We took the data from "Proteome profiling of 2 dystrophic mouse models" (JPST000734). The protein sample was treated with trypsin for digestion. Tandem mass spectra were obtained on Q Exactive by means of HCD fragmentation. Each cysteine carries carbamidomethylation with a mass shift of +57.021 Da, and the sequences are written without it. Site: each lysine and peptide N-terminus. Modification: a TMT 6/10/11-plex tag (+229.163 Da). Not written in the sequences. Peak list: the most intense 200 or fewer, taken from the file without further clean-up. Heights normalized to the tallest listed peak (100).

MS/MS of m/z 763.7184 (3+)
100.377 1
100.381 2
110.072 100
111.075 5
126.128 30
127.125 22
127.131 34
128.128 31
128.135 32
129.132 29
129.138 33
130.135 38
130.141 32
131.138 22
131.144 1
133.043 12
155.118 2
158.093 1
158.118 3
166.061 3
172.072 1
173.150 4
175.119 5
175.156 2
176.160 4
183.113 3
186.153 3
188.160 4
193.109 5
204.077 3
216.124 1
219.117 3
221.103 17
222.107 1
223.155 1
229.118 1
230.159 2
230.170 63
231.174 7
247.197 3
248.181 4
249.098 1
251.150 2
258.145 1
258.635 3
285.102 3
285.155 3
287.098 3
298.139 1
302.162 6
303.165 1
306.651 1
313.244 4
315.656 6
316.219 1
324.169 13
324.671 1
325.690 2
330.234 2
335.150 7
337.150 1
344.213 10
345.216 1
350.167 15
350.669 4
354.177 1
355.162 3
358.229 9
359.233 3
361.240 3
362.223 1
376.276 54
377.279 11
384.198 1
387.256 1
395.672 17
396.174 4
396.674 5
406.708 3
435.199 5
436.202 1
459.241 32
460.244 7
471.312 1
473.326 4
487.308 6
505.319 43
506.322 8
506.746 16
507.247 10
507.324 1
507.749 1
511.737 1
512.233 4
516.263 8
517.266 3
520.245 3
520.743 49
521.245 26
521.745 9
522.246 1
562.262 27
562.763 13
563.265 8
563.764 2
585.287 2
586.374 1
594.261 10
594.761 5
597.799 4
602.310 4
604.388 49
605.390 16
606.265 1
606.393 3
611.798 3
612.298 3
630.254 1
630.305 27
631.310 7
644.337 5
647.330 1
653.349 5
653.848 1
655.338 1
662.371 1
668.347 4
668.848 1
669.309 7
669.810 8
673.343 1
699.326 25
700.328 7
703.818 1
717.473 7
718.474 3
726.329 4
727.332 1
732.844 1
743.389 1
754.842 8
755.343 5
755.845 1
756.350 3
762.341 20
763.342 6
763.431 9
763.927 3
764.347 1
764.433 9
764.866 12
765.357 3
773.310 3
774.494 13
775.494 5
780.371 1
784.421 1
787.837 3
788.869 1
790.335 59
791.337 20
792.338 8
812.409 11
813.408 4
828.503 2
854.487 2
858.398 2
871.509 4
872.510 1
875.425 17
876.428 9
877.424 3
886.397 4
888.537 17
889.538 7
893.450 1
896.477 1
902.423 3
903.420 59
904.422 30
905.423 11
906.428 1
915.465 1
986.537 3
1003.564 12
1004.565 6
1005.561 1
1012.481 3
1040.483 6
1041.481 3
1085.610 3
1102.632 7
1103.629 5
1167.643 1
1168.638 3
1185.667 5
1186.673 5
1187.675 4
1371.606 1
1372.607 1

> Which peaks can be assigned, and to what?
376.276 (y1 +K); 505.319 (y2 +E); 604.388 (y3 +V); 717.473 (y4 +I); 774.494 (y5 +G); 888.537 (y6 +N); 1003.564 (y7 +D); 1102.632 (y8 +V); 344.213 (b1 +N); 459.241 (b2 +D); 516.263 (b3 +G); 630.305 (b4 +N); 790.335 (b5 +C); 903.420 (b6 +I); 1040.483 (b7 +H); 520.743 (b7(2+)); 594.261 (b8(2+) +M(+15.99)); 487.308 (y2-H2O); 586.374 (y3-H2O); 871.509 (y6-NH3); 986.537 (y7-NH3); 1085.610 (y8-NH3); 1185.667 (y9-CH4SO); 612.298 (b4-H2O); 773.310 (b5-NH3); 886.397 (b6-NH3); 511.737 (b7-H2O(2+)); 512.233 (b7-NH3(2+)); 316.219 (a1); 602.310 (a4); 762.341 (a5); 875.425 (a6); 1012.481 (a7); 172.072 (GN internal); 223.155 (IH-CO internal); 229.118 (VE internal); 251.150 (IH internal); 285.102 (HM(+15.99) internal); 285.155 (NGI internal); 287.098 (DGN internal); 110.072 (immonium H); 133.043 (immonium C(cam)); 230.170 (tag ion); 126.128 (reporter ion); 127.125 (reporter ion); 127.131 (reporter ion); 128.128 (reporter ion); 128.135 (reporter ion); 129.132 (reporter ion); 129.138 (reporter ion); 130.135 (reporter ion); 130.141 (reporter ion); 131.138 (reporter ion); 131.144 (reporter ion); 111.075 (immonium H M+1); 231.174 (tag ion M+1); 345.216 (b1 M+1); 377.279 (y1 M+1); 460.244 (b2 M+1); 506.322 (y2 M+1); 507.324 (y2 M+2); 517.266 (b3 M+1); 521.245 (b7(2+) M+1); 521.745 (b7(2+) M+2); 522.246 (b7(2+) M+3); 594.761 (b8(2+) M+1); 605.390 (y3 M+1); 606.393 (y3 M+2); 631.310 (b4 M+1); 718.474 (y4 M+1); 763.342 (a5 M+1); 764.347 (a5 M+2); 775.494 (y5 M+1); 791.337 (b5 M+1); 792.338 (b5 M+2); 872.510 (y6-NH3 M+1); 876.428 (a6 M+1); 877.424 (a6 M+2); 889.538 (y6 M+1); 904.422 (b6 M+1); 905.423 (b6 M+2); 906.428 (b6 M+3); 1004.565 (y7 M+1); 1005.561 (y7 M+2); 1041.481 (b7 M+1); 1103.629 (y8 M+1); 1186.673 (y9-CH4SO M+1); 1187.675 (y9-CH4SO M+2)

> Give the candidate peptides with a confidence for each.
NDGNCIHM(+15.99)VDNGIVEK, probability 0.99

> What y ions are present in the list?
y1, y2, y3, y4, y5, y6, y7 and y8.

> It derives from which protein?
Rap1 GTPase-GDP dissociation stimulator 1 (Rap1gds1, E9Q912), residues 346 to 361 (other genes whose proteins hold it: 1).

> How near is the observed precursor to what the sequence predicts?
The theoretical value, m/z 763.7171, yields a relative error of +1.7 ppm.